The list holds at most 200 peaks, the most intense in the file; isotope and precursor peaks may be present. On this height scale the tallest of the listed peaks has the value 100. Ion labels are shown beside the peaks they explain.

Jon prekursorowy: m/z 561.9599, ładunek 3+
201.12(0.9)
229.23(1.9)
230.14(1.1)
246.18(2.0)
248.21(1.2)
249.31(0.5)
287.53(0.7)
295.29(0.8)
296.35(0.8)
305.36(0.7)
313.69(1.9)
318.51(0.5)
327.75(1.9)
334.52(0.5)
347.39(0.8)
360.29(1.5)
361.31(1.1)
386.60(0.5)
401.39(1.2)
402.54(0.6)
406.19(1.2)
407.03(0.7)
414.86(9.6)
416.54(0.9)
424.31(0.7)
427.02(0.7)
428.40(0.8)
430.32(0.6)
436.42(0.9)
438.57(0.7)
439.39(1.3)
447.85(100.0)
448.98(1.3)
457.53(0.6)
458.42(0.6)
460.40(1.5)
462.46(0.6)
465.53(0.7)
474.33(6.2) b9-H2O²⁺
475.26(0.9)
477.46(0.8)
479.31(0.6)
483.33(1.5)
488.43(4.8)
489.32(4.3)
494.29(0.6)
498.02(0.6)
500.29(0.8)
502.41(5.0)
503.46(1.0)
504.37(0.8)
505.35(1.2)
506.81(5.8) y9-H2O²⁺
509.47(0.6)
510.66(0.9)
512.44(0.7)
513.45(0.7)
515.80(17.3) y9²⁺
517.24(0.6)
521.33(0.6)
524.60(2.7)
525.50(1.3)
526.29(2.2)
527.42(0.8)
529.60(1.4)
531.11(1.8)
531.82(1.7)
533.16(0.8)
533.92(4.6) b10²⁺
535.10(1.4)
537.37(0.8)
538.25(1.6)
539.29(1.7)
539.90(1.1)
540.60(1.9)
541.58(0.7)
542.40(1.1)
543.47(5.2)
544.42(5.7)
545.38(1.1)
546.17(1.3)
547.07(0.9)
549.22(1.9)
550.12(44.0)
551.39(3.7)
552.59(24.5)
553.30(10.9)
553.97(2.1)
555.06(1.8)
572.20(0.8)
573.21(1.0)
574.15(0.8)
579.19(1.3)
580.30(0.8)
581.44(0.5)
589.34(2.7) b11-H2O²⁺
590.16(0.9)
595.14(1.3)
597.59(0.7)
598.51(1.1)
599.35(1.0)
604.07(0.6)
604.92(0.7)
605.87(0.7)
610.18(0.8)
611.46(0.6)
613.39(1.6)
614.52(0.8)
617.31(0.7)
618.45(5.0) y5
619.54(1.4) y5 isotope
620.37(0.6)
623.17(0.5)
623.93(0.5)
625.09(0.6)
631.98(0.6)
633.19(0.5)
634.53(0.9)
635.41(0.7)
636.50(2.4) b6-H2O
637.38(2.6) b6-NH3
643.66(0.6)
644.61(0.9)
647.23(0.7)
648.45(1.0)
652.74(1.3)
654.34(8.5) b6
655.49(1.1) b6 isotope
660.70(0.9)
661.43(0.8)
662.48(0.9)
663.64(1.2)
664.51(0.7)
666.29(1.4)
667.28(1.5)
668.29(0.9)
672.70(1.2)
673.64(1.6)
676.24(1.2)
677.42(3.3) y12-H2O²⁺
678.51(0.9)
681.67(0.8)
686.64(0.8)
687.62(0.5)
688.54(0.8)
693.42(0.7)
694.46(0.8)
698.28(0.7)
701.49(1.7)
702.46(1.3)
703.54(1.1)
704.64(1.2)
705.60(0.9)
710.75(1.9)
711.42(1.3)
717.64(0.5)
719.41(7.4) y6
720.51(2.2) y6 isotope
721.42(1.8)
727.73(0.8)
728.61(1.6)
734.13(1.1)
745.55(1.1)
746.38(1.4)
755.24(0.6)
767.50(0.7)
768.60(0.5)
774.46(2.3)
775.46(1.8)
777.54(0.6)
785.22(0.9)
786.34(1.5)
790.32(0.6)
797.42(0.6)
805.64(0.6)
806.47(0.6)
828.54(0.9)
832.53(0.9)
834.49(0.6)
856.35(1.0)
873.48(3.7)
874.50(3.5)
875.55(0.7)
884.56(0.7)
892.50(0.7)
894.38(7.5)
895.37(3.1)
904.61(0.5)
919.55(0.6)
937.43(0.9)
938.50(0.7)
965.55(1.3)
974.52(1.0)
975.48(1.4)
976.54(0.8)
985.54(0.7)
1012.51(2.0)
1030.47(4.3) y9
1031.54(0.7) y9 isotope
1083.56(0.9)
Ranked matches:
- QAIQNVPTITEQDAR - 90%
Formula: C70H118N22O26
Theoretical neutral mass: 1682.8588 Da
Precursor mass error: -0.5 ppm
Cleavages seen: 3 of 14
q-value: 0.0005
Precursor neutral mass: 1682.858 Da

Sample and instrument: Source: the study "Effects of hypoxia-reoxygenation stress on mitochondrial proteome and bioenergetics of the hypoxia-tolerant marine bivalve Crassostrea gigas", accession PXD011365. In terms of species, the sample is from Magallana gigas. The sample: material: gill mitochondria; extract: phosphoprotein-enriched mitochondrial proteins. For digestion, trypsin was used. MS2 resolution: low (0.5 m/z tolerance).